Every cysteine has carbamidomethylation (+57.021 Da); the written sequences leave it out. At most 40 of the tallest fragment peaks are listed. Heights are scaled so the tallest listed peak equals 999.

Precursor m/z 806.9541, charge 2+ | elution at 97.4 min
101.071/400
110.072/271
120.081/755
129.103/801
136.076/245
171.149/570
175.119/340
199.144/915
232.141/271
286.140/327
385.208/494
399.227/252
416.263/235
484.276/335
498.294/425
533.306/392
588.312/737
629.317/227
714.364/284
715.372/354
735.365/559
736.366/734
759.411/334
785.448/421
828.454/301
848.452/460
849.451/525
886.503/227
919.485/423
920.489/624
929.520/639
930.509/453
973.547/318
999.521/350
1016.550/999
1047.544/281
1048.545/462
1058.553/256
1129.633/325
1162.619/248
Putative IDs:
#1 VVVDALSGLK(carb)GDLAGR, probability 90%
Elemental formula: C69H121N21O23
Monoisotopic mass: 1611.8944 Da
Mass error: -0.5 ppm
Protein match: Creatine kinase U-type, mitochondrial (Ckmt1, P30275)
Residues: 191-206
Stretches of unproven order: V3-A5, G8-L9, G11-D12, L13-A14
Identified fragments:
101.071/400 (unknown)
110.072/271 (unknown)
120.081/755 (unknown)
129.103/801 (unknown)
136.076/245 (unknown)
171.149/570 (a2)
175.119/340 (y1)
199.144/915 (b2)
232.141/271 (y2)
286.140/327 (int(VDA))
385.208/494 (int(VVDA))
399.227/252 (int(VDAL))
416.263/235 (y4)
484.276/335 (b5)
498.294/425 (unknown)
533.306/392 (b11-NH3(2+))
588.312/737 (y6)
629.317/227 (unknown)
714.364/284 (unknown)
715.372/354 (unknown)
735.365/559 (unknown)
736.366/734 (unknown)
759.411/334 (y7)
785.448/421 (unknown)
828.454/301 (unknown)
848.452/460 (unknown)
849.451/525 (unknown)
886.503/227 (unknown)
919.485/423 (unknown)
920.489/624 (unknown)
929.520/639 (y9)
930.509/453 (unknown)
973.547/318 (unknown)
999.521/350 (y10-NH3)
1016.550/999 (y10)
1047.544/281 (unknown)
1048.545/462 (unknown)
1058.553/256 (unknown)
1129.633/325 (y11)
1162.619/248 (unknown)

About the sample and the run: The specimen is from Mus musculus. Recorded for this sample: genotype: wild type; health: healthy. Proteolysis: trypsin. Acquisition details: instrument Q Exactive HF-X, fragmentation HCD.